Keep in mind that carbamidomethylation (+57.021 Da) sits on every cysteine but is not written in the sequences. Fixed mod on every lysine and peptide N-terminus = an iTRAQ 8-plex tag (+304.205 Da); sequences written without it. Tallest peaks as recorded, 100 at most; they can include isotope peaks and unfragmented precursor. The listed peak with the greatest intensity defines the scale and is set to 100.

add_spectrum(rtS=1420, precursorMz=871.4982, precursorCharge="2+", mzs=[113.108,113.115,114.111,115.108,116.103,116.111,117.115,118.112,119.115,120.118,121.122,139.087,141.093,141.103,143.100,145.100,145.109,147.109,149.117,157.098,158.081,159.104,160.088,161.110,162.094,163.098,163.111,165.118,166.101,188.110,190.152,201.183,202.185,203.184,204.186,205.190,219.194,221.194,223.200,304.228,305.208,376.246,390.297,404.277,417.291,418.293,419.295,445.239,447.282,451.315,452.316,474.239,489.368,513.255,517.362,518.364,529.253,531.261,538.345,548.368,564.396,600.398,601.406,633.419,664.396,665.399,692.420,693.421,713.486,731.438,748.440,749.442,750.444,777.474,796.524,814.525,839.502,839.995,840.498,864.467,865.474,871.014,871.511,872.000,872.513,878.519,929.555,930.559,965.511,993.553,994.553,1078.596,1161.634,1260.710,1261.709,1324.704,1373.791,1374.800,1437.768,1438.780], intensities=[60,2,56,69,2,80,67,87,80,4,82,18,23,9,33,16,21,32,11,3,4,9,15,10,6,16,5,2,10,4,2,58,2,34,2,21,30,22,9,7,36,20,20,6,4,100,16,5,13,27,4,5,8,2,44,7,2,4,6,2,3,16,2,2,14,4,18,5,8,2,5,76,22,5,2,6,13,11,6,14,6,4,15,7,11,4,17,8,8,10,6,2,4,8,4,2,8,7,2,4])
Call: IVM[Oxidation]LTN[Deamidated]GPGSK [99%]
Elemental formula: C62[13C]14H132N18[15N]2O23S; Calculated mass: 1740.9905 Da; Matched intensity: 65%; Protein's organism: Microcystis aeruginosa
Fragment ions: 113.108 is reporter | 113.115 is reporter | 114.111 is reporter | 115.108 is reporter | 116.103 is reporter | 116.111 is reporter | 117.115 is reporter | 118.112 is reporter | 119.115 is reporter | 120.118 is reporter | 121.122 is reporter | 305.208 is cleaved tag | 390.297 is a1 | 418.293 is b1 | 419.295 is b1 isotope | 451.315 is y1 | 452.316 is y1 isotope | 489.368 is a2 | 517.362 is b2 | 518.364 is b2 isotope | 538.345 is y2 | 600.398 is b3-CH4SO | 601.406 is b3-CH4SO isotope | 664.396 is b3 | 665.399 is b3 isotope | 692.420 is y4 | 693.421 is y4 isotope | 713.486 is b4-CH4SO | 731.438 is y5-H2O | 749.442 is y5 | 750.444 is y5 isotope | 777.474 is b4 | 814.525 is b5-CH4SO | 839.502 is precursor-CH4SO++ | 864.467 is y6 | 865.474 is y6 isotope | 878.519 is b5 | 929.555 is b6-CH4SO | 930.559 is b6-CH4SO isotope | 965.511 is y7 | 993.553 is b6 | 994.553 is b6 isotope | 1078.596 is y8 | 1161.634 is y9-CH4SO | 1324.704 is y10

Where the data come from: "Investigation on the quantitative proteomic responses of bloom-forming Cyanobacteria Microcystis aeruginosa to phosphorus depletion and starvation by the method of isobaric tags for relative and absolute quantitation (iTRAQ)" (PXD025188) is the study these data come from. The biological source of the sample is Microcystis aeruginosa. Sample conditions: strain: FACHB-905; material: cells; medium: BG-11 with varied phosphorus; time: 7 days; mixed conditions: phosphorus 5.4 mg/L (2 replicates), 0.054 mg/L (3 replicates), 0 mg/L (3 replicates); fraction: SCX fraction 5. The proteins were cleaved with trypsin. Fragmentation by HCD; spectra measured on Q Exactive HF.